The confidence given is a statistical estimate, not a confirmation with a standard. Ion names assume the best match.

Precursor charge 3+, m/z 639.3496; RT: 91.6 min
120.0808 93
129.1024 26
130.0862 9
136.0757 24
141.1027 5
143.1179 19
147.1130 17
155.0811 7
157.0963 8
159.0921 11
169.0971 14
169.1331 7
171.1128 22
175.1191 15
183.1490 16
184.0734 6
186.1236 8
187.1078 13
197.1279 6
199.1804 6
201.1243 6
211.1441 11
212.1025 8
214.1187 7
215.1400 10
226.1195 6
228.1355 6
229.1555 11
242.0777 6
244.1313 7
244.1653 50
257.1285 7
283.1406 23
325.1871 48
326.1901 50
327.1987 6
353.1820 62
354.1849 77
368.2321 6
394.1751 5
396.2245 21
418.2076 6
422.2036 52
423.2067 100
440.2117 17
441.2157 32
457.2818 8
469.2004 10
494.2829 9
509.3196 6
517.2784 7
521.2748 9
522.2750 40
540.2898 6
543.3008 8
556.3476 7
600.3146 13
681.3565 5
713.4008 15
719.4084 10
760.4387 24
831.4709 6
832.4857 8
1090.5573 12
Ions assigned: 147.1130 y1 | 244.1653 y2 | 457.2818 y4 | 556.3476 y5 | 760.4387 y7 | 831.4709 y8 | 517.2784 y10^2 | 1090.5573 y11 | 171.1128 b2 | 600.3146 b7 | 713.4008 b8 | 129.1024 y1-H2O | 130.0862 y1-NH3 | 143.1179 a2 | 212.1025 int(PGG) | 283.1406 int(PGGA) | 396.2245 int(PGGAI) | 418.2076 int(GFVN) | 120.0808 F immonium
Candidates:
* VAFPGGAIIGDSAGFVNVPK | confident
Molecular formula: C89H138N22O25
Bonds covered: 11 of 19
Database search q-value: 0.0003
Measured neutral mass: 1915.027 Da

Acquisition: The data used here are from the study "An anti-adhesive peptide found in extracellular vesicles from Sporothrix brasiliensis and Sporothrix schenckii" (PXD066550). Sample: Sporothrix sp. Digestion enzyme: trypsin. The instrument was Orbitrap Exploris 480, and the fragmentation method was HCD.